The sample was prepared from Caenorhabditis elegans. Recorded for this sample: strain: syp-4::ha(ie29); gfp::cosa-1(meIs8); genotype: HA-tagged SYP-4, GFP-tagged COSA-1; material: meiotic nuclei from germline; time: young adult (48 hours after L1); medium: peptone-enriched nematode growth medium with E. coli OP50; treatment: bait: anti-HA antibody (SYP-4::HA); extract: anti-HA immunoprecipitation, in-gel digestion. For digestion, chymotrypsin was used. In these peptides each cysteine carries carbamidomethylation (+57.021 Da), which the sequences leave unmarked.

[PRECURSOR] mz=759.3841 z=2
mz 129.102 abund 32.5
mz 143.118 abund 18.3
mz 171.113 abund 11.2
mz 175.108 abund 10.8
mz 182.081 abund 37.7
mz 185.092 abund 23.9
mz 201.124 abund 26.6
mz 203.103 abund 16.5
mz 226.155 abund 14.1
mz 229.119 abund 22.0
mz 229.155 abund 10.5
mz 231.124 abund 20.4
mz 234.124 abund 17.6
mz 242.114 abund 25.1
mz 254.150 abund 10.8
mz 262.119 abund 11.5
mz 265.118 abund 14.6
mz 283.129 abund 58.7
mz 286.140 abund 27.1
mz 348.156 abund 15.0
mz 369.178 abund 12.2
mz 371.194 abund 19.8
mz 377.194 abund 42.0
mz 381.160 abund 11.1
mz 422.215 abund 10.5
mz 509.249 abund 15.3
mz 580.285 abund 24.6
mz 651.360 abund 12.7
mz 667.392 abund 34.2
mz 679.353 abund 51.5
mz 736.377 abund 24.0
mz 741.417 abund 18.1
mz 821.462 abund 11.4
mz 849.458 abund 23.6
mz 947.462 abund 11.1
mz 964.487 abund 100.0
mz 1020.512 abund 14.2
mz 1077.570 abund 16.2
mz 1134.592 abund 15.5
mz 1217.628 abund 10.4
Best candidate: (+42.01)-SKHNAVGIDLGTTY
Estimated confidence: fairly high, 90%
Not ruled out: SK(+42.01)HNAVGIDLGTTY, very low, 10%
The peaks do not settle the modification site.
Mods: acetylation on the N-terminus; Chemical formula: C66H104N18O23; Calculated mass: 1516.7522 Da; Source protein: Heat shock protein hsp-1 (hsp-1, P09446); Species: Caenorhabditis elegans; Measured neutral mass: 1516.754 Da
Fragment assignments for the leading candidate: int. AV-CO = 143.12, int. AV = 171.11, int. TT-CO = 175.11, y1+ = 182.08, int. TT-H2O = 185.09, int. ID-CO = 201.12, int. TT = 203.10, int. ID = 229.12, y2-H2O+ = 265.12, y2+ = 283.13, int. GID = 286.14, b3-H2O+ = 377.19, int. HNAV = 422.22, b4+ = 509.25, b5+ = 580.29, a6+ = 651.36, b6+ = 679.35, b7+ = 736.38, a8+ = 821.46, b8+ = 849.46, b9-NH3+ = 947.46, b9+ = 964.49, b10+ = 1077.57, b11+ = 1134.59, b12-H2O+ = 1217.63